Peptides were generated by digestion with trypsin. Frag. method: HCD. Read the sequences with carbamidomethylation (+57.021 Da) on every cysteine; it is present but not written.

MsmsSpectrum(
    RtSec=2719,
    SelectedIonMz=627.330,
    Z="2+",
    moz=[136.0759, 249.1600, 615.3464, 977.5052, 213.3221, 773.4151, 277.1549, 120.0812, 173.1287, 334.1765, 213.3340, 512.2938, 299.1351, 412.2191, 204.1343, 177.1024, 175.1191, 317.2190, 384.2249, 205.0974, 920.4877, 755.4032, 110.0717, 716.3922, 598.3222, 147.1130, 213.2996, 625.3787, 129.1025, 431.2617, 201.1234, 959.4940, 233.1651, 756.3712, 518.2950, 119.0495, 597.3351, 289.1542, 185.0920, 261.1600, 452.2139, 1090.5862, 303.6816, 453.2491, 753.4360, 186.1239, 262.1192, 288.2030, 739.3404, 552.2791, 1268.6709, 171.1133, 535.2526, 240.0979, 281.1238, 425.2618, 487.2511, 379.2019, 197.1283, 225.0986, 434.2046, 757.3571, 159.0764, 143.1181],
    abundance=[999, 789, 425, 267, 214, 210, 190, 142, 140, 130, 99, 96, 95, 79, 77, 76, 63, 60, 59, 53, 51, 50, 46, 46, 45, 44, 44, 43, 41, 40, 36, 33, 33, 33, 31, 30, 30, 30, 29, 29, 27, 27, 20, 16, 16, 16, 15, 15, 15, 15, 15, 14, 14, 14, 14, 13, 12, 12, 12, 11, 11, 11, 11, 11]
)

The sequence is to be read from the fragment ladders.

Since the precursor at m/z 627.330 has charge 2+, its neutral mass is 1252.645 Da.

Series: y; read from: C-terminus; start: water plus a proton (19.018):
y1 147.1130: +128.0952 = K
y2 204.1343: +57.0213 = G
y3 317.2190: +113.0847 = L/I
y4 431.2617: +114.0427 = N
y5 518.2950: +87.0333 = S
y6 615.3464: +97.0514 = P
y7 716.3922: +101.0458 = T
y8 773.4151: +57.0229 = G
y9 920.4877: +147.0726 = F
y10 977.5052: +57.0175 = G
y11 1090.5862: +113.0810 = L/I
Last y ion to whole peptide (MH+): 163.07 = Y

b series, read from the N-terminus, beginning at a proton (1.007):
b2 277.1549: +276.1476 = a gap that may be L/I + Y (this step gives no order)
b3 334.1765: +57.0216 = G

The peptide that matches is YLGFGTPSNLGK, with a calculated mass of 1252.645 Da. The masses do not tell L from I, so that choice is not read from the ladders.

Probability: 99%
Annotation: 136.0759 [Y immonium]; 249.1600 [a2]; 615.3464 [y6]; 977.5052 [y10]; 773.4151 [y8]; 277.1549 [b2]; 120.0812 [F immonium]; 334.1765 [b3]; 299.1351 [internal PSN]; 412.2191 [internal PSNL]; 204.1343 [y2]; 177.1024 [internal GF-CO]; 317.2190 [y3]; 205.0974 [internal GF]; 920.4877 [y9]; 755.4032 [y8-H2O]; 716.3922 [y7]; 598.3222 [y6-NH3]; 147.1130 [y1]; 129.1025 [y1-H2O]; 431.2617 [y4]; 959.4940 [y10-H2O]; 518.2950 [y5]; 597.3351 [y6-H2O]; 185.0920 [internal PS]; 1090.5862 [y11]; 186.1239 [y2-H2O]; 262.1192 [internal GFG]; 171.1133 [internal LG]; 281.1238 [internal PSN-H2O]; 159.0764 [internal GT]; 143.1181 [internal LG-CO]